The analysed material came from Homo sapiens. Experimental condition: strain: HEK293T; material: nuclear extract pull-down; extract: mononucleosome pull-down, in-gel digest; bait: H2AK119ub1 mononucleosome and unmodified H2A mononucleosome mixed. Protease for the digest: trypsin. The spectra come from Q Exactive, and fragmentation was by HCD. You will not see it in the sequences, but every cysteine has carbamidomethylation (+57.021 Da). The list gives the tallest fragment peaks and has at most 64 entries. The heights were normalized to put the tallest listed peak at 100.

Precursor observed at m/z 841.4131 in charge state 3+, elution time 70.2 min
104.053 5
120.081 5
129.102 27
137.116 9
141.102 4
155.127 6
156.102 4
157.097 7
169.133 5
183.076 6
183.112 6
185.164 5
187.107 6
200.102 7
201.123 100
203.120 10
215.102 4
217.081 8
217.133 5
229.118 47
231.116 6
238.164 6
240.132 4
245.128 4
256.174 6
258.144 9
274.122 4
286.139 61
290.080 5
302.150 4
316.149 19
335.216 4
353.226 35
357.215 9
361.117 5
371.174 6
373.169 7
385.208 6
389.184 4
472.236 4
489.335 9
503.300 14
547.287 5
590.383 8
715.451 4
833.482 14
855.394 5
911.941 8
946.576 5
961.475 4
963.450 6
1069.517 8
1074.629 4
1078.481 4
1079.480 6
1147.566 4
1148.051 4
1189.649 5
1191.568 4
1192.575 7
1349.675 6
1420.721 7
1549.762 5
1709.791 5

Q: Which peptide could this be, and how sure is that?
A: DLGVTDVLCEACDQLGWTK(+8.01)PTK(+8.01)
Certainty: confident
Alternatives: none found

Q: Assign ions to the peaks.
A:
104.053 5 none
120.081 5 none
129.102 27 internal GV-CO
137.116 9 y1-H2O
141.102 4 none
155.127 6 y1
156.102 4 none
157.097 7 internal GV
169.133 5 none
183.076 6 none
183.112 6 none
185.164 5 none
187.107 6 internal DV-CO
200.102 7 none
201.123 100 a2
203.120 10 none
215.102 4 internal DV
217.081 8 internal TD
217.133 5 none
229.118 47 b2
231.116 6 none
238.164 6 y2-H2O
240.132 4 none
245.128 4 none
256.174 6 y2
258.144 9 a3
274.122 4 internal LC
286.139 61 b3
290.080 5 internal CE
302.150 4 none
316.149 19 internal VTD
335.216 4 y3-H2O
353.226 35 y3
357.215 9 a4
361.117 5 internal CEA
371.174 6 none
373.169 7 internal GVTD
385.208 6 b4
389.184 4 none
472.236 4 none
489.335 9 y4
503.300 14 none
547.287 5 none
590.383 8 y5
715.451 4 none
833.482 14 y7
855.394 5 y14++
911.941 8 y15++
946.576 5 none
961.475 4 y16++
963.450 6 none
1069.517 8 y18++
1074.629 4 y9
1078.481 4 none
1079.480 6 none
1147.566 4 y20++
1148.051 4 none
1189.649 5 y10
1191.568 4 none
1192.575 7 none
1349.675 6 y11
1420.721 7 y12
1549.762 5 y13
1709.791 5 y14

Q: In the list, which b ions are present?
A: b2, b3 and b4.

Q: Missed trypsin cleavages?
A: Missed sites: 0.

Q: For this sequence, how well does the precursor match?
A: The computed m/z is 841.4127; the error is therefore +0.4 ppm.